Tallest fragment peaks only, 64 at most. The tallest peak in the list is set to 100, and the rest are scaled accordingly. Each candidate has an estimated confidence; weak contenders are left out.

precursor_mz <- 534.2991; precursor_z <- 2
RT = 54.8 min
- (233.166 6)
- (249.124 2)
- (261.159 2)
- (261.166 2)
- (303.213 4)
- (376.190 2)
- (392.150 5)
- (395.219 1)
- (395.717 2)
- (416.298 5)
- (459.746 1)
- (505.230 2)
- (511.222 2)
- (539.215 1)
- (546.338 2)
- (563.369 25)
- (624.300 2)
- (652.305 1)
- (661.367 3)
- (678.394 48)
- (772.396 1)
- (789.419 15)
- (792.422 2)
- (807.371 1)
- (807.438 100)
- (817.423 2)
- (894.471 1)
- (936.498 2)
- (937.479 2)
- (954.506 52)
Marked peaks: y2 +KR 303.21; y3 +L 416.30; y4 +F 563.37; y5 +D 678.39; y6 +E 807.44; y7 +F 954.51; b2 +LF 261.16; b4 +ED 505.23; b5 +F 652.31; y4-NH3 546.34; y5-NH3 661.37; y6-H2O 789.42; y6-H2O(2+) 395.22; y7-H2O 936.50; y7-NH3 937.48; a2 233.17; a5 624.30; int(DFL) 376.19; int(FEDF) 539.22
First choice: LFEDFLKR, probability 99%
Theoretical neutral mass: 1066.5811 Da
Error: +2.4 ppm
Observed mass: 1066.584 Da
Order taken from the database: K7-R8

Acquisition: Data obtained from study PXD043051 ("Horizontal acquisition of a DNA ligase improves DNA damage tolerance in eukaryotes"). This sample is of Adineta vaga origin. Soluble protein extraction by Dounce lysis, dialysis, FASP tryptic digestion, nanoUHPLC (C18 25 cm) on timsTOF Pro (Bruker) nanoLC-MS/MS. Recorded for this sample: material: whole animal soluble protein extract. The peptides come from proteins digested with trypsin. Instrument = timsTOF Pro.